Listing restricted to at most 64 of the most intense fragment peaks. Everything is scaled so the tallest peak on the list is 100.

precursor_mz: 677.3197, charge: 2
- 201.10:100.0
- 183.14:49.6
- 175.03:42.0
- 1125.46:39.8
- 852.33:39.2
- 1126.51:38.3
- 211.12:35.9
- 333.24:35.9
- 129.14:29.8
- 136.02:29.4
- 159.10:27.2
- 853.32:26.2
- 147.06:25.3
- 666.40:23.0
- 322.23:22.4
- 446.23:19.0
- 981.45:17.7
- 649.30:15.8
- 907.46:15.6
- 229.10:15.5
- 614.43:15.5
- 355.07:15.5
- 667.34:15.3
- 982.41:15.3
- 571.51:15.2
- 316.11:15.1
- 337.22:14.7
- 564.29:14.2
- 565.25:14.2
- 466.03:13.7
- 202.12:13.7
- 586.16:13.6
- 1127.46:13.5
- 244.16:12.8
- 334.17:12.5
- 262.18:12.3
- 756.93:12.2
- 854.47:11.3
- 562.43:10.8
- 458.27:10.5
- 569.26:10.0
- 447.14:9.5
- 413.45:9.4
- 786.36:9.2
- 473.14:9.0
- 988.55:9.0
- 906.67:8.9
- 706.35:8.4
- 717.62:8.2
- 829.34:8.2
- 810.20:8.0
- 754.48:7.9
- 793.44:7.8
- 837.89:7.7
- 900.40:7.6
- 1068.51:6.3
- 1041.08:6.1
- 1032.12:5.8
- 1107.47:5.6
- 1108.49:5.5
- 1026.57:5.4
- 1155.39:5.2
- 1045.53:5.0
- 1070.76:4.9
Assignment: EVGSEGEGYLWK
Certainty: 0.99
Formula: C61H88N14O21
Calculated mass: 1352.6248 Da
Share of listed intensity explained: 48%
Cleavages seen: 8 of 11
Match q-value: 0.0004
Observed mass: 1352.625 Da
Residues the ladder does not order: E1-V2, G6-E7, G8-Y9
Fragment ions:
* 129.14 = y1-H2O
* 136.02 = imm Y
* 147.06 = y1
* 159.10 = imm W
* 201.10 = a2
* 211.12 = b2-H2O
* 229.10 = b2
* 316.11 = y2-NH3
* 333.24 = y2
* 355.07 = b4-H2O
* 446.23 = y3
* 649.30 = y5-NH3
* 666.40 = y5
* 852.33 = y7
* 853.32 = y7 isotope
* 981.45 = y8
* 1068.51 = y9
* 1107.47 = y10-H2O
* 1125.46 = y10

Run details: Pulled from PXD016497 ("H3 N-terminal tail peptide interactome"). Sample from Xenopus laevis. Conditions of this sample: material: egg extract; extract: biotinylated H3.3 N-terminal tail peptide pull-down, streptavidin beads. The peptides come from proteins digested with trypsin. Note that the data were acquired on Orbitrap Fusion with HCD fragmentation. Fragment masses are of low resolution, good to about 0.5 m/z.